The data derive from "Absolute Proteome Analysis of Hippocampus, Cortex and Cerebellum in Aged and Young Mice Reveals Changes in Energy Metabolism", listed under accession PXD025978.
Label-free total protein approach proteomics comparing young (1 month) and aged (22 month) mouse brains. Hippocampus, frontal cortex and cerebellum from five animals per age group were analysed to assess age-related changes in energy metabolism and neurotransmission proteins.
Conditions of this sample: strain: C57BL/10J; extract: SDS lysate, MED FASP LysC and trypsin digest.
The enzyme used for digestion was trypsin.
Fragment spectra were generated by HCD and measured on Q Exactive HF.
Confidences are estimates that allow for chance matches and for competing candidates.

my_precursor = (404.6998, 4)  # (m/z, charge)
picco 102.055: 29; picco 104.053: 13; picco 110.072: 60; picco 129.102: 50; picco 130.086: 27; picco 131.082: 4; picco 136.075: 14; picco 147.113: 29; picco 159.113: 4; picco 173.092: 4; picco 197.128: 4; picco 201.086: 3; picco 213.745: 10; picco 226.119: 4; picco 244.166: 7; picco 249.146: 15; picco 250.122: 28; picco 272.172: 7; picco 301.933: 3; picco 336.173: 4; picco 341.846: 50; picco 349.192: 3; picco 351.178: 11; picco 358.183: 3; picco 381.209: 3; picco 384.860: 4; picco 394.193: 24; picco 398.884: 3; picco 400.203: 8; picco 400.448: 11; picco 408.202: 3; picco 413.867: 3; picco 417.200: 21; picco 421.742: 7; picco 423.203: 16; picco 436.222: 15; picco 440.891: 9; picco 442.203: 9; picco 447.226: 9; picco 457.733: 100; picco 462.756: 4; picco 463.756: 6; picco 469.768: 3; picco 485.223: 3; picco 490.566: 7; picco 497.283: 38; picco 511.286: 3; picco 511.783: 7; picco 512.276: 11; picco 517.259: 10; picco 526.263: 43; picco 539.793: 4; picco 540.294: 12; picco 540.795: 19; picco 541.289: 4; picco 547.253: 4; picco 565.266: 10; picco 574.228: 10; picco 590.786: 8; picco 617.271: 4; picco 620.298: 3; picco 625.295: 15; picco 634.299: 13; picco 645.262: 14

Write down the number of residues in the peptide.
13 residues.

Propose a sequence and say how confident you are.
RSNVRWDHESVCK
Posterior probability: 99%

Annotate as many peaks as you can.
y1 147.113, y2 250.122, y3 349.192, y4 436.222, y5 565.266, b3 358.183, b7++ 457.733, b8++ 526.263, b8+++ 351.178, b9++ 590.786, b9+++ 394.193, b10++ 634.299, b10+++ 423.203, b12+++ 490.566, y1-H2O 129.102, y1-NH3 130.086, y5-H2O 547.253, b8-H2O++ 517.259, b10-H2O++ 625.295, prec-NH3++++ 400.448, Imm-E 102.055, Imm-H 110.072

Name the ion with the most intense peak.
The peak at m/z 457.733 is the ion b7++, which here means the first 7 residues (RSNVRWD), charge 2+.